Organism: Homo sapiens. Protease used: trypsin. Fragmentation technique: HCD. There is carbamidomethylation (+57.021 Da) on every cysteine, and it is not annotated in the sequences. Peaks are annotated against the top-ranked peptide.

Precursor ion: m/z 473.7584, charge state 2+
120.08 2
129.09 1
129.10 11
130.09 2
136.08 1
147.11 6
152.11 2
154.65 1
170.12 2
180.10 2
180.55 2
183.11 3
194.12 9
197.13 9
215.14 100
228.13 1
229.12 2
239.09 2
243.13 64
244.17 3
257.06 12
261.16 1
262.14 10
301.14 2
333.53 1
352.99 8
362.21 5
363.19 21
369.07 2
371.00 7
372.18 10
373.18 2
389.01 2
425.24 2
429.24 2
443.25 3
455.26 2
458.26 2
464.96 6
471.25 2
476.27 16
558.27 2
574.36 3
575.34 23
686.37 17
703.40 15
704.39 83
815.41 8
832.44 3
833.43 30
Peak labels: {"y1 +K": 147.11, "y2 +N(deam)": 262.14, "y3 +T": 363.19, "y4 +L": 476.27, "y5 +V": 575.34, "y6 +E": 704.39, "y7 +E": 833.43, "b2 +LE": 243.13, "b3 +E": 372.18, "b4 +V": 471.25, "y1-H2O": 129.10, "y1-NH3": 130.09, "y4-H2O": 458.26, "y6-H2O": 686.37, "y7-H2O": 815.41, "a2": 215.14, "a4": 443.25, "int. EV": 229.12}
First choice: LEEVLTN(deam)K (prob. 99%)
Mods: deamidation on N7
Share of listed intensity explained: 78%
Protein match: Glutathione S-transferase omega-1 (GSTO1, P78417)
Residues: 153-160
Observed mass: 945.502 Da
Residues the ladder does not order: none